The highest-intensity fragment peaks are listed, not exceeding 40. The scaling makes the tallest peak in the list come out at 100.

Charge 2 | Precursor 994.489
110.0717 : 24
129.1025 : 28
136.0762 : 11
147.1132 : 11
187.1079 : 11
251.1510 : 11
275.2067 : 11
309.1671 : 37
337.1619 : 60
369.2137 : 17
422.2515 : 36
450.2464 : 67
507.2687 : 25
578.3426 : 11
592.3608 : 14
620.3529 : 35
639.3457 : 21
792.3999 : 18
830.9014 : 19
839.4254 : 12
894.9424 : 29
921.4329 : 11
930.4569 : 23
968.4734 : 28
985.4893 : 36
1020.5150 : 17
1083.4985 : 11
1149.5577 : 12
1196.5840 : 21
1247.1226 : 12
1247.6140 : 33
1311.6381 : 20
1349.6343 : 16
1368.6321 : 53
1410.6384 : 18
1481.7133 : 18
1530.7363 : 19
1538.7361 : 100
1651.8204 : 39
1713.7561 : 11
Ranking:
- GAAHLGLGDLDEAESNYKK (prob. 99%)
Backbone bonds with an ion: 13 of 18
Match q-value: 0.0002
Peptide ends: one end was not made by the enzyme
Residues whose order the peaks leave open: G1-A2, G8-D9, A13-E14, S15-Y17
Assignments: immonium H at 110.0717; y1-H2O at 129.1025; immonium Y at 136.0762; y1 at 147.1132; int. HL at 251.1510; y2 at 275.2067; a4 at 309.1671; b4 at 337.1619; a5 at 422.2515; b5 at 450.2464; b6 at 507.2687; a7 at 592.3608; b7 at 620.3529; y5 at 639.3457; b9 at 792.3999; y7 at 839.4254; y16^2+ at 894.9424; b18^2+ at 921.4329; y17^2+ at 930.4569; y8 at 968.4734; p-H2O^2+ at 985.4893; b11 at 1020.5150; y9 at 1083.4985; b12 at 1149.5577; y10 at 1196.5840; b14 at 1349.6343; y12 at 1368.6321; y13 at 1481.7133; y14 at 1538.7361; y15 at 1651.8204; b17 at 1713.7561

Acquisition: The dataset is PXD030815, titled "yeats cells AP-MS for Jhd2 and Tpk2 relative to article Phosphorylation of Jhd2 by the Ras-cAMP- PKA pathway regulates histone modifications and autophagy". Origin (species): Saccharomyces cerevisiae. Conditions of this sample: material: affinity-purified protein complexes from cell lysate; medium: YPD rich medium; time: grown to OD600 1.0; extract: anti-FLAG or IgG bead affinity purification, on-bead trypsin digest. The peptides come from proteins digested with trypsin. Instrument: Q Exactive HF (fragmentation by HCD).